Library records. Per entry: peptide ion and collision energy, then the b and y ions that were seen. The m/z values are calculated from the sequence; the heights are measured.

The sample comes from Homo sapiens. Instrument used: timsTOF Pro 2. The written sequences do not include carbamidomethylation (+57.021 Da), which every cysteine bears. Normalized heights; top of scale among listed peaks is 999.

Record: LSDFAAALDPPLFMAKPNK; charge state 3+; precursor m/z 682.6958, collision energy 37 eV
261.156 798 y2+
358.208 578 y3+
463.219 202 b4+
523.297 687 y9++
534.256 770 b5+
557.341 871 y5+
571.823 953 y10++
605.293 999 b6+
629.337 843 y11++
676.330 632 b7+
688.381 220 y6+
721.397 614 y13++
756.916 641 y14++
789.414 578 b8+
792.434 513 y15++
835.449 257 y7+
904.441 550 b9+
948.534 632 y8+
1045.586 238 y9+
1142.639 522 y10+
1257.666 605 y11+
1370.750 82 y12+

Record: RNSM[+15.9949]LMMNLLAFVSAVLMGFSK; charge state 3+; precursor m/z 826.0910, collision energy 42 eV
381.213 894 y3+
569.275 749 y5+
682.359 631 y6+
749.343 776 b6+
939.497 486 y9+
994.427 855 b8+
1107.511 999 b9+
1185.634 670 y11+
1369.755 973 y13+

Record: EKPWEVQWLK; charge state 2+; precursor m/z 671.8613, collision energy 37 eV
260.197 346 y2+
446.276 294 y3+
574.335 418 y4+
673.403 418 y5+
769.388 470 b6+
802.446 868 y6+
897.446 346 b7+
988.525 496 y7+
1083.526 346 b8+
1085.578 999 y8+
1196.610 137 b9+

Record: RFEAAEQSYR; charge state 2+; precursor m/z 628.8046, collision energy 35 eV
433.219 213 b3+
553.273 359 y4+
575.294 999 b5+
682.315 398 y5+
704.336 562 b6+
824.390 485 y7+
832.395 281 b7+
919.427 524 b8+
953.432 747 y8+
1082.490 562 b9+
1100.501 437 y9+

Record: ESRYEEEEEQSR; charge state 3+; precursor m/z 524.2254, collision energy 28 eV
390.210 487 y3+
518.215 528 y8++
519.252 325 y4+
648.295 398 y5+
665.289 999 b5+
777.337 455 y6+
794.332 211 b6+
1052.417 463 b8+

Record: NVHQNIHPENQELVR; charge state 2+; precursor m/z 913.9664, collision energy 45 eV
351.178 475 b3+
479.236 741 b4+
593.279 383 b5+
706.363 999 b6+
758.416 508 y6+
843.422 533 b7+
887.458 341 y7+
984.511 624 y8+
1121.570 166 y9+
1234.654 649 y10+
1348.697 682 y11+
1553.745 183 b13+

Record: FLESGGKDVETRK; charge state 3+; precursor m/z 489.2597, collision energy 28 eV
303.214 339 y2+
404.262 148 y3+
495.272 475 y9++
533.304 506 y4+
538.788 345 y10++
603.310 999 y11++
632.373 493 y5+
659.852 512 y12++
660.333 462 b12++
747.400 462 y6+
875.495 339 y7+
932.516 185 y8+

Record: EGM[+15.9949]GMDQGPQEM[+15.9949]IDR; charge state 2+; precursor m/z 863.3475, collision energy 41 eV
550.265 561 y4+
637.196 591 b6+
679.308 510 y5+
904.419 999 y7+
961.441 489 y8+
1089.499 481 y9+
1204.526 401 y10+
1323.465 387 b12+
1335.567 489 y11+

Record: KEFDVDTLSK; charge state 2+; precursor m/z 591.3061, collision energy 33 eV
234.145 500 y2+
258.145 978 b2+
347.229 797 y3+
405.213 691 b3+
448.277 351 y4+
520.240 670 b4+
563.304 861 y5+
619.309 659 b5+
662.372 819 y6+
734.336 553 b6+
777.399 786 y7+
835.383 521 b7+
924.467 935 y8+
948.467 712 b8+
1035.499 701 b9+
1053.510 999 y9+

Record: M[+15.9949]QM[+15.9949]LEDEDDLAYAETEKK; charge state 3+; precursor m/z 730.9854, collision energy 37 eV
275.208 111 y2+
353.193 258 y6++
423.137 320 b3+
434.724 543 y7++
470.243 195 y8++
505.298 73 y4+
526.785 446 y9++
536.221 237 b4+
584.298 428 y10++
634.341 244 y5+
641.812 157 y11++
665.263 247 b5+
705.378 477 y6+
706.333 209 y12++
763.846 376 y13++
780.290 275 b6+
828.368 70 y14++
868.441 275 y7+
884.910 999 y15++
909.333 254 b7+
939.478 258 y8+
958.427 296 y16++
1024.360 223 b8+
1052.562 77 y9+
1139.387 167 b9+
1167.589 118 y10+
1252.471 132 b10+
1282.616 171 y11+

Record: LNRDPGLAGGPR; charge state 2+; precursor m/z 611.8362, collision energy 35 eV
384.235 480 b3+
499.262 689 b4+
724.410 999 y8+
766.421 729 b7+
837.458 490 b8+
839.437 789 y9+
951.501 390 b10+
1048.553 619 b11+